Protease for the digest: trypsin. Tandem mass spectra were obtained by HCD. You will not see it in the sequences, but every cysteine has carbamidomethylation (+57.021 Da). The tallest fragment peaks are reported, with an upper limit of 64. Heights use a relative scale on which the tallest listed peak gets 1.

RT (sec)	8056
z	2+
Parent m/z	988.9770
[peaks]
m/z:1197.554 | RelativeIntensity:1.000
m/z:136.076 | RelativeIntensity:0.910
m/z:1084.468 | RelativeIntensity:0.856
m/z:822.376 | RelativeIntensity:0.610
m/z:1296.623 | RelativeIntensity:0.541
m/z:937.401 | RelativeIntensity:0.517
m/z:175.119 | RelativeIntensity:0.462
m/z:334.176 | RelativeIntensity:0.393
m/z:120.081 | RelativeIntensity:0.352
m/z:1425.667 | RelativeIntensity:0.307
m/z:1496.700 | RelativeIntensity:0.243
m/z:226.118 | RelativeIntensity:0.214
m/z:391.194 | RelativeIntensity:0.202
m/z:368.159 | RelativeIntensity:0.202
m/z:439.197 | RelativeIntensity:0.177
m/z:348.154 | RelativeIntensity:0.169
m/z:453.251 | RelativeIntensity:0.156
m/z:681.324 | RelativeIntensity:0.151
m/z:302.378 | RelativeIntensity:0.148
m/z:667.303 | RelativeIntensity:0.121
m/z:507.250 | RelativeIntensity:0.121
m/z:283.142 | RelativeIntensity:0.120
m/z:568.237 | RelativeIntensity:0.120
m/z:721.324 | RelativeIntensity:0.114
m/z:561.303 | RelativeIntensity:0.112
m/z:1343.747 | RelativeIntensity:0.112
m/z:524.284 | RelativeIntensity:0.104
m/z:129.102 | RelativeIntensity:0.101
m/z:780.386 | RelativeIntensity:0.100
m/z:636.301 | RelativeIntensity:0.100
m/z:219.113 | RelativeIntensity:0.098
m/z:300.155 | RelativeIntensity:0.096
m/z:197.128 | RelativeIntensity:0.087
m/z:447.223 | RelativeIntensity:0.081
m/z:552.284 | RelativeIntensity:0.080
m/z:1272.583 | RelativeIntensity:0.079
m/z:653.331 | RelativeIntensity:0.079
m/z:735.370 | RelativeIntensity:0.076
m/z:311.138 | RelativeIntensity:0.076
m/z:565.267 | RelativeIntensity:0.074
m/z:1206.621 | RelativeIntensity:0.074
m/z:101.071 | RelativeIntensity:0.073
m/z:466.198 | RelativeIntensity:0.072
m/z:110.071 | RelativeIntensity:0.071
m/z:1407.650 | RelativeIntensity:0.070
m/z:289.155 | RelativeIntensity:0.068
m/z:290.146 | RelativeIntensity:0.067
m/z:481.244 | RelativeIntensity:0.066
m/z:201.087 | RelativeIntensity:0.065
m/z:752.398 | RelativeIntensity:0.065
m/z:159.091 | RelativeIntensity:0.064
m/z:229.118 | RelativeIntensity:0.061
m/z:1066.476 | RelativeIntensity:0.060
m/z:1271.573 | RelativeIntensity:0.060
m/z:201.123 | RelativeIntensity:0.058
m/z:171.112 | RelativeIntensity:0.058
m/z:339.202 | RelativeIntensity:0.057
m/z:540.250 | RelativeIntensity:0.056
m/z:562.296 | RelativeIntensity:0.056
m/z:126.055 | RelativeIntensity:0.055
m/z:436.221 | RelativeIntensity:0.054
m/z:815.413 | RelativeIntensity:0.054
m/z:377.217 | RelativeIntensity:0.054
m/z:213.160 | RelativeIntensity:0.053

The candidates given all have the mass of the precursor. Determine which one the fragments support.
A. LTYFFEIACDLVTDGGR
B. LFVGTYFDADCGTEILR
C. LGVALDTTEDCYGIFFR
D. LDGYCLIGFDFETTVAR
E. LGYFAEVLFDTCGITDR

Select E (LGYFAEVLFDTCGITDR). b and y ions matched to peaks: 3 for A, 2 for B, 2 for C, 2 for D and 18 for E.

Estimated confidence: 99%
Fragment assignments:
m/z 120.081: imm F
m/z 136.076: imm Y
m/z 171.112: b2
m/z 175.119: y1
m/z 201.087: int. AE
m/z 201.123: int. EV-CO
m/z 213.160: int. VL
m/z 219.113: int. FA
m/z 229.118: int. EV
m/z 283.142: int. YF-CO
m/z 290.146: y2
m/z 300.155: int. AEV
m/z 311.138: int. YF
m/z 334.176: b3
m/z 348.154: int. FAE
m/z 368.159: int. GYF
m/z 391.194: y3
m/z 439.197: int. GYFA
m/z 447.223: int. FAEV
m/z 453.251: a4
m/z 481.244: b4
m/z 524.284: a5
m/z 552.284: b5
m/z 561.303: y5
m/z 653.331: a6
m/z 681.324: b6
m/z 721.324: y6
m/z 752.398: a7
m/z 780.386: b7
m/z 822.376: y7
m/z 937.401: y8
m/z 1084.468: y9
m/z 1197.554: y10
m/z 1296.623: y11
m/z 1407.650: y12-H2O
m/z 1425.667: y12
m/z 1496.700: y13